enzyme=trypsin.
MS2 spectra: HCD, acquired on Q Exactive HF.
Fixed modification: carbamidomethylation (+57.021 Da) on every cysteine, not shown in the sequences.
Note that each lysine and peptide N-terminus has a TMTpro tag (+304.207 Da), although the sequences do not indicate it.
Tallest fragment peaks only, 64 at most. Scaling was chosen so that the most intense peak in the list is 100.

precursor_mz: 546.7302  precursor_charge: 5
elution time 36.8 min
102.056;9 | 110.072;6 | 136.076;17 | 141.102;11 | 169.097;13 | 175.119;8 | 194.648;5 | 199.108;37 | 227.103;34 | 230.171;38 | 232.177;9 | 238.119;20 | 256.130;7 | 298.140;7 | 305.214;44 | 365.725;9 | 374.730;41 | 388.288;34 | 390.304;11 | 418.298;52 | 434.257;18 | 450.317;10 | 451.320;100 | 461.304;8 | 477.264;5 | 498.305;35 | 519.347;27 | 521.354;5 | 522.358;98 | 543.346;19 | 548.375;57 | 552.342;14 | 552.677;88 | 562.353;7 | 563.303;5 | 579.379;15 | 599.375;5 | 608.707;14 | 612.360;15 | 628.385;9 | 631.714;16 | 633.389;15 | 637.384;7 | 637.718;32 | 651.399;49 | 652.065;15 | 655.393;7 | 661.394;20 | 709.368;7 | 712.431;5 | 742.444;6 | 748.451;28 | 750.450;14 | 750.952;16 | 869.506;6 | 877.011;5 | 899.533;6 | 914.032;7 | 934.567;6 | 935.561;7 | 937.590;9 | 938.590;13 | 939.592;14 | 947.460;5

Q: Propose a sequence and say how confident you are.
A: {"EEKVEKPASAPEAK": 0.99}

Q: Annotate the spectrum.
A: imm(E) at 102.056, PA-CO internal at 141.102, PA internal at 169.097, PE-CO internal at 199.108, PE internal at 227.103, PAS-H2O internal at 238.119, PAS internal at 256.130, APE internal at 298.140, tag ion at 305.214, y4-H2O++ at 365.725, y4++ at 374.730, b1 at 434.257, y1 at 451.320, b3++ at 498.305, y2 at 522.358, b6+++ at 552.677, EK internal at 562.353, b2 at 563.303, b8+++ at 608.707, b5++ at 612.360, y3-H2O at 633.389, b9+++ at 637.718, y3 at 651.399, b10+++ at 661.394, y4 at 748.451